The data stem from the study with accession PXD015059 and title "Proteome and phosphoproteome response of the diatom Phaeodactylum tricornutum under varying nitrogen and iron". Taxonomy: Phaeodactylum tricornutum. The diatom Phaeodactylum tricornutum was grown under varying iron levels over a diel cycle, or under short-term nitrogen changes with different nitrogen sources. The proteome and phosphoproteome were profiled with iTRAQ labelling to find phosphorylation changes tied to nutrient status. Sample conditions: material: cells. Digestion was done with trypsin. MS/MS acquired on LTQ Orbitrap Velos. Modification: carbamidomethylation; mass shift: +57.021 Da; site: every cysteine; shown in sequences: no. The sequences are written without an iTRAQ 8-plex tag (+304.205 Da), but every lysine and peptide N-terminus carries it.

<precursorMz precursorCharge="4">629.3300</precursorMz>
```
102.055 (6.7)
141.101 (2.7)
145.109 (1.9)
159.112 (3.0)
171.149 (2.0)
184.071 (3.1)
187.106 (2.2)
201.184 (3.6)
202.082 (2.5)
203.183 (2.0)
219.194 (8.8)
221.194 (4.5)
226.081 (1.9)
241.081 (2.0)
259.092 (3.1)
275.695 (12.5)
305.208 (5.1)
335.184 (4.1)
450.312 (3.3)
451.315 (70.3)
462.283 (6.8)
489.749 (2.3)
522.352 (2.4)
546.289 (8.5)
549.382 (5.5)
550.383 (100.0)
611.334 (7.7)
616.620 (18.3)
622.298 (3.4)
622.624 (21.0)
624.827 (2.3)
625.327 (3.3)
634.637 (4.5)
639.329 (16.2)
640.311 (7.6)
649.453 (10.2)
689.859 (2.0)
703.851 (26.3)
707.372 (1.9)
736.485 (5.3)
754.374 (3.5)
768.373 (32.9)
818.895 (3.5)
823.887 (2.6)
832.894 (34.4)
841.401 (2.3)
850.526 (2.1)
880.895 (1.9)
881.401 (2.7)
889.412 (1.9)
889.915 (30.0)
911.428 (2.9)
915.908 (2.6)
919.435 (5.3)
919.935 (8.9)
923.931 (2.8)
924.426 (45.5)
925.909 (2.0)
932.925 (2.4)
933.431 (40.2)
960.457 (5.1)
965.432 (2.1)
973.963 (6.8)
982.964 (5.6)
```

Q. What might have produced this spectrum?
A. TWDRDLWEEENSVVK [confident]

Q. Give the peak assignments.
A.
mz,ion
451.315,y(1)+ +K
550.383,y(2)+ +V
275.695,y(2)++
649.453,y(3)+ +V
736.485,y(4)+ +S
850.526,y(5)+ +N
489.749,b(5)++
546.289,b(6)++ +L
639.329,b(7)++ +W
703.851,b(8)++ +E
768.373,b(9)++ +E
832.894,b(10)++ +E
889.915,b(11)++ +N
933.431,b(12)++ +S
982.964,b(13)++ +V
823.887,b(10)-H2O++
881.401,b(11)-NH3++
924.426,b(12)-H2O++
973.963,b(13)-H2O++
624.827,prec-H2O++++
159.112,int(SV-CO)
184.071,int(NS-H2O)
187.106,int(SV)
202.082,int(NS)
241.081,int(EE-H2O)
259.092,int(EE)
102.055,immonium E

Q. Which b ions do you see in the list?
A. b5, b6, b7, b8, b9, b10, b11, b12 and b13.

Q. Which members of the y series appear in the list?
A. y1, y2, y3, y4 and y5.